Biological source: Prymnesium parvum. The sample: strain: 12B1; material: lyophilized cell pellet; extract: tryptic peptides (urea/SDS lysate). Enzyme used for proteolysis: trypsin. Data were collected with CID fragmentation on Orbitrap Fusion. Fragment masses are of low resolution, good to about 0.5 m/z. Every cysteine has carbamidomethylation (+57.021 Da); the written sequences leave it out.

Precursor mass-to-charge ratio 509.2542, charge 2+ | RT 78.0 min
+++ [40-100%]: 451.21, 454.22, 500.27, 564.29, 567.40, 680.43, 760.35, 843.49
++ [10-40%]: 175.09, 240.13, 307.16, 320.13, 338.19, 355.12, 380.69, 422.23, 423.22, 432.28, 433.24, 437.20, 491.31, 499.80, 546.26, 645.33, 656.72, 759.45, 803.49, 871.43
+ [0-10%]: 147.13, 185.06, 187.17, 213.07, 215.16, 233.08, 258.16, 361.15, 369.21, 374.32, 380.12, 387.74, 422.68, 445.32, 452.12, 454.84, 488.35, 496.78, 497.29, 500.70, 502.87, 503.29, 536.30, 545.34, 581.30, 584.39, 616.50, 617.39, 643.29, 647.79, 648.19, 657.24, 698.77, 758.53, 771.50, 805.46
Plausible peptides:
1. SSYLIFCK - 0.99
Mods: only the fixed ones
Elemental formula: C47H72N10O13S
Bond coverage: 6 of 7
Protein's organism: Prymnesium parvum
Neutral mass: 1016.494 Da
Ion assignments: {"307.16": "y2", "454.22": "y3", "567.40": "y4", "680.43": "y5", "843.49": "y6", "422.23": "y6^2+", "175.09": "b2", "338.19": "b3", "451.21": "b4", "564.29": "b5", "871.43": "b7", "437.20": "y3-NH3", "320.13": "b3-H2O", "433.24": "b4-H2O", "546.26": "b5-H2O", "536.30": "a5", "500.27": "p-H2O^2+", "452.12": "b4 M+1"}